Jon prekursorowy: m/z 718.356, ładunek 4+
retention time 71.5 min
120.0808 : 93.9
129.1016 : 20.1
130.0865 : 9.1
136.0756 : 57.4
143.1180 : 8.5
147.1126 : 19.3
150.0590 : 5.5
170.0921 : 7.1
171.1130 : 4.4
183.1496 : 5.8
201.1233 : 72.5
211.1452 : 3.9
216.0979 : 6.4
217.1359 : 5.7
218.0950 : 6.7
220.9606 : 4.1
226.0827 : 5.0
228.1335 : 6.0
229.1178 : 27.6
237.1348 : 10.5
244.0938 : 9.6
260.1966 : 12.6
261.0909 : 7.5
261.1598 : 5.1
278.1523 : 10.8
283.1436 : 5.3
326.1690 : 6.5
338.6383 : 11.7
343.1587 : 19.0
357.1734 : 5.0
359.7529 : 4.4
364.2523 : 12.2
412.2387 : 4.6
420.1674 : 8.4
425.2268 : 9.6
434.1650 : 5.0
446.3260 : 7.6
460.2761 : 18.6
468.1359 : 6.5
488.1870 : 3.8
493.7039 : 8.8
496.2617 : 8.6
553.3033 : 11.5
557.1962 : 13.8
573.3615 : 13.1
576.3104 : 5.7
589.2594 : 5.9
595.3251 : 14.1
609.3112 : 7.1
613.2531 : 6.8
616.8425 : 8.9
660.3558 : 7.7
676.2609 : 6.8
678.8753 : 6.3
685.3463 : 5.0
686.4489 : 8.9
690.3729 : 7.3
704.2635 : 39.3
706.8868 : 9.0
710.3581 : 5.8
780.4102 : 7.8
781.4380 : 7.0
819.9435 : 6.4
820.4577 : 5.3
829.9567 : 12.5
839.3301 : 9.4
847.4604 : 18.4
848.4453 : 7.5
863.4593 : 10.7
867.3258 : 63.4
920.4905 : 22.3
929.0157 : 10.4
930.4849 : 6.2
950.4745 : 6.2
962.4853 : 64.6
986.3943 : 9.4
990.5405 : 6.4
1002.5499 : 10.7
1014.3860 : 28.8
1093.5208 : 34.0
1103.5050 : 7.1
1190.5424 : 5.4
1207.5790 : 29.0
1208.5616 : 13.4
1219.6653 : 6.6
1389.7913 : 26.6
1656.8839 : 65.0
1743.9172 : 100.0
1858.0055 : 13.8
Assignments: y1 +K = 147.1126 | y2 +M = 278.1523 | y3 +F = 425.2268 | y4 +A = 496.2617 | y5 +V = 595.3251 | y6 +D = 710.3581 | y8 +PL = 920.4905 | y13^2+ = 706.8868 | y14^2+ +F = 780.4102 | y15 +P = 1656.8839 | y16 +S = 1743.9172 | y17^2+ +I = 929.0157 | y18^2+ +F = 1002.5499 | b2 +VH = 237.1348 | b4 +C[+57.0215]C[+57.0215] = 557.1962 | b5 +F = 704.2635 | b6 +Y = 867.3258 | b6^2+ = 434.1650 | b7 +F = 1014.3860 | y1-18 = 129.1016 | y1-17 = 130.0865 | y15-18^2+ = 819.9435 | y16-18^2+ = 863.4593 | a6 = 839.3301 | a7 = 986.3943 | internal GL-28 = 143.1180 | internal GL = 171.1130 | internal PL-28 = 183.1496 | internal IS = 201.1233 | internal PL = 211.1452 | internal LD = 229.1178 | internal FI = 261.1598 | internal PLD = 326.1690 | internal C[+57.0215]C[+57.0215]F = 468.1359 | internal PFGHGL = 609.3112 | F immonium = 120.0808 | Y immonium = 136.0756
Plausible peptides:
* VHC[+57.0215]C[+57.0215]FYFISPFGHGLKPLDVAFMK (confident, 99%)
Chemical formula: C136H196N32O31S3 | Calculated mass: 2869.3906 Da | Explained intensity: 60% | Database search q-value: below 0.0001 | Species: Homo sapiens | Measured neutral mass: 2869.395 Da | Stretches of unproven order: V1-H2, G12-K16, P17-L18

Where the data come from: In terms of species, the sample is from Homo sapiens. The sample: material: laser-microdissected glomeruli (FFPE kidney biopsy). Peptides were produced with trypsin as the protease.